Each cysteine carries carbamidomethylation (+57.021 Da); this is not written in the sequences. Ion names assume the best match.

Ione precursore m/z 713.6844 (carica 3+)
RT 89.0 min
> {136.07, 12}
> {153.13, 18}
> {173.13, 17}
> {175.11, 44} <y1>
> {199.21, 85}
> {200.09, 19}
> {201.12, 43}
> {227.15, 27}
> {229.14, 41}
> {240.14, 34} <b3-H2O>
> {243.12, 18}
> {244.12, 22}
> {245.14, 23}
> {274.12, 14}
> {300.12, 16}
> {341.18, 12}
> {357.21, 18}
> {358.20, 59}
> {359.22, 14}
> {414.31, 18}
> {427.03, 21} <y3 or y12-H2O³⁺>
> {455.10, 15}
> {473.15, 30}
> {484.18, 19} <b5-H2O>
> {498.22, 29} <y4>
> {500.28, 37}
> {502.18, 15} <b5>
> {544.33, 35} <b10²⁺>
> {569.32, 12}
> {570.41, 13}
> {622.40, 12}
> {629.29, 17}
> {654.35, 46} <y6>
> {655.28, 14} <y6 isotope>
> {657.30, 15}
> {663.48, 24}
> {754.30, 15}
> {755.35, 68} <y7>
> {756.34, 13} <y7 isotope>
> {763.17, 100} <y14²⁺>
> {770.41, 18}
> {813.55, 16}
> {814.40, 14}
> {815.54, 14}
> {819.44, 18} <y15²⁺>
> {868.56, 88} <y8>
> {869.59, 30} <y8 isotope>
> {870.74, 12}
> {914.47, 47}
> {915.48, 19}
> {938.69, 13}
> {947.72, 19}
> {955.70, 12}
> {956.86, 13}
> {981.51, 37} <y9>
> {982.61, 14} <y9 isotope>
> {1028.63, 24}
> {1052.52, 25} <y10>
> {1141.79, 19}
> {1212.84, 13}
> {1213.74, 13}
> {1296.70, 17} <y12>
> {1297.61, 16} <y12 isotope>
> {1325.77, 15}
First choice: GSIEDIPMEDAILTGVAHDR (firm, 99%)
Formula: C90H147N25O33S
Monoisotopic mass: 2138.0314 Da
Precursor mass error: -0.0 ppm
Explained intensity: 42%
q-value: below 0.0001
Taxon: Mycolicibacterium smegmatis
Neutral mass: 2138.031 Da

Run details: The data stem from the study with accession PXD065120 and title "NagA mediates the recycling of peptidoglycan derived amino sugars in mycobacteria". Sample: Mycolicibacterium smegmatis. The sample: material: whole cells; medium: Middlebrook 7H9; time: mid-exponential phase (OD600 0.8); genotype: nagA deletion mutant. Peptides were produced with trypsin as the protease. Acquisition was done on Orbitrap Fusion. MS2 resolution: low (0.5 m/z tolerance).